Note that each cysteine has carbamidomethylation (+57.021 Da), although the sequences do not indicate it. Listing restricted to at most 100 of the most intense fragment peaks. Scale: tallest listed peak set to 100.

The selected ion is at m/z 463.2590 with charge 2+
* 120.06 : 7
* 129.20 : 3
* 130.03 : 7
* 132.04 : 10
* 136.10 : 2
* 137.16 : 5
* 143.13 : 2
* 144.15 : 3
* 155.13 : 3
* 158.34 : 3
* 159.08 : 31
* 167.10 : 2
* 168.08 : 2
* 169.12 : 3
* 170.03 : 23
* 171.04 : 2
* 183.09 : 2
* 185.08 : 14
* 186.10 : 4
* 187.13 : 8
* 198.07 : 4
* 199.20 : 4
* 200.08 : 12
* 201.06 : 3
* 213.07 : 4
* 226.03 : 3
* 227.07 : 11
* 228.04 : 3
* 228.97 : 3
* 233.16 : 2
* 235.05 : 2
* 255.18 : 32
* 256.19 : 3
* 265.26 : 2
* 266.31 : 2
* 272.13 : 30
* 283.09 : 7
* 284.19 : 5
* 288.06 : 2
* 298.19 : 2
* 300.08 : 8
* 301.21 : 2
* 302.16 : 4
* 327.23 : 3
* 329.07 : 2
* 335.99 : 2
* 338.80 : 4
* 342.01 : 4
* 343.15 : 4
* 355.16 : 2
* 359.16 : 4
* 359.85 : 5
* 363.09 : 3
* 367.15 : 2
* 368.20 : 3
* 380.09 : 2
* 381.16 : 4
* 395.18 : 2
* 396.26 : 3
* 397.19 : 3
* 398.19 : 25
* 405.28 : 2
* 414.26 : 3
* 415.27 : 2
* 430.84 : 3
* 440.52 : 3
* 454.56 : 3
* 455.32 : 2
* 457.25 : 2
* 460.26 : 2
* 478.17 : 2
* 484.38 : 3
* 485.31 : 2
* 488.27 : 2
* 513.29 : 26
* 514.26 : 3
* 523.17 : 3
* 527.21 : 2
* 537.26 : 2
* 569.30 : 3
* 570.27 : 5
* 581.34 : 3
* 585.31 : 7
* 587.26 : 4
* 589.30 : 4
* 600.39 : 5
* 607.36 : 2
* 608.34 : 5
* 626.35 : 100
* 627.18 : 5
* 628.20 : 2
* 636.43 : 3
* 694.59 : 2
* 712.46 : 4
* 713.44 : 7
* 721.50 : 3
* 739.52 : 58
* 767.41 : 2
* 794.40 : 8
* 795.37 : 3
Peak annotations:
y1-18: 167.10
y1: 185.08
a2: 272.13
b2: 300.08
y3-17: 381.16
y3: 398.19
y4: 513.29
y4 isotope: 514.26
y5-18: 608.34
y5: 626.35
y5 isotope: 627.18
y6: 739.52
Possible peptides: {"WLLDNVR[Label:13C(6)15N(4)]": "99%"}
Mods: a heavy SILAC label on R7
Theoretical neutral mass: 924.5057 Da
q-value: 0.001
Measured neutral mass: 924.503 Da
Residues the ladder does not order: N5-V6

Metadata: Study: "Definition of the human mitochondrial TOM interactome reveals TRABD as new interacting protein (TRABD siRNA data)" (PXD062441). The material is from Homo sapiens. Experimental condition: strain: HEK293 Flp-In T-REx; material: whole cell lysate; medium: SILAC DMEM high glucose with 10% dialyzed FBS; time: 72 h after siRNA transfection; silac mix: TRABD siRNA versus non-targeting siRNA. The peptides result from digestion with trypsin. These are HCD spectra acquired on Orbitrap Ascend. MS2 resolution: low (0.5 m/z tolerance).